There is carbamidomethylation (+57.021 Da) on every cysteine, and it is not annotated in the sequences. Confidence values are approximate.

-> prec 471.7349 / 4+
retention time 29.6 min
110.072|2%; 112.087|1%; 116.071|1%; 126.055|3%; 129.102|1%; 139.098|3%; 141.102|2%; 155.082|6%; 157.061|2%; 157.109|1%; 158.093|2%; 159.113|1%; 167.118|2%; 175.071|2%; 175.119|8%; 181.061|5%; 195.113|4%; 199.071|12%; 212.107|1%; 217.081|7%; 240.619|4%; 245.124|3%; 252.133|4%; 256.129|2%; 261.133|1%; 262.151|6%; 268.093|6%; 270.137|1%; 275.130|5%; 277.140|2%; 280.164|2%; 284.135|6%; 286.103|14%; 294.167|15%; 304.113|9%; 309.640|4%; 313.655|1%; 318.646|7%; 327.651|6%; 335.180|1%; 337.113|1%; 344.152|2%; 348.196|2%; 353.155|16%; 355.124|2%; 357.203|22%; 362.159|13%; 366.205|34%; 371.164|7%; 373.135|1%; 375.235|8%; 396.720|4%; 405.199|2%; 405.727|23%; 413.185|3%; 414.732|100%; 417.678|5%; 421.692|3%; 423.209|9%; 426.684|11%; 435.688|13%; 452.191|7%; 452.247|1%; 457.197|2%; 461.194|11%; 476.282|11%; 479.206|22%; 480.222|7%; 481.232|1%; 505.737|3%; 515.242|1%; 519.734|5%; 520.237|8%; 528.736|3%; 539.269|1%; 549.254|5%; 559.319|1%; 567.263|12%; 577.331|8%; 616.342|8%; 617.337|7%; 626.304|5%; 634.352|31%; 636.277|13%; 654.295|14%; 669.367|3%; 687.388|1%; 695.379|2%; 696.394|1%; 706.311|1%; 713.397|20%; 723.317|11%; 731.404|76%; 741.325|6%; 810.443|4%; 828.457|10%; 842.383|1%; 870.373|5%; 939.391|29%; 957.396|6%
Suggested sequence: RHEGSSSESVPPGTTISR
Certainty: almost certain
Theoretical neutral mass: 1882.9133 Da | Precursor mass error: -1.5 ppm | Explained intensity: 82% | Cleavages seen: 16 of 17 | Source protein: Polyamine-modulated factor 1 (PMF1, Q6P1K2) | Protein positions: 17-34 | Residues the ladder does not order: R1-H2
Fragment ions: y1 175.119, y2 262.151, y3 375.235, y4 476.282, y5 577.331, y6 634.352, y7 731.404, y7++ 366.205, y8 828.457, y8++ 414.732, b2 294.167, b3 423.209, b3++ 212.107, b4++ 240.619, b5 567.263, b5++ 284.135, b6 654.295, b6++ 327.651, b7 741.325, b7++ 371.164, b8 870.373, b8++ 435.688, b9 957.396, b9++ 479.206, b10++ 528.736, y1-H2O 157.109, y1-NH3 158.093, y2-NH3 245.124, y5-H2O 559.319, y5-H2O++ 280.164, y6-H2O 616.342, y7-H2O 713.397, y7-H2O++ 357.203, y8-H2O 810.443, y8-H2O++ 405.727, b2-NH3 277.140, b3-H2O 405.199, b5-H2O 549.254, b5-H2O++ 275.130, b6-H2O++ 318.646, b7-H2O 723.317, b7-H2O++ 362.159, b8-H2O++ 426.684, b9-H2O 939.391, b10-H2O++ 519.734, a5 539.269, a6 626.304, PG internal 155.082, SS-H2O internal 157.061, PP-CO internal 167.118, SS internal 175.071, PP internal 195.113, SE-H2O internal 199.071, SE internal 217.081, PPG internal 252.133, PGT internal 256.129, SSE-H2O internal 286.103, SSE internal 304.113, immonium H 110.072, immonium R-NH3 112.087

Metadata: Sample from Homo sapiens. Protein digestion was performed with trypsin. Peptide fragmentation: HCD.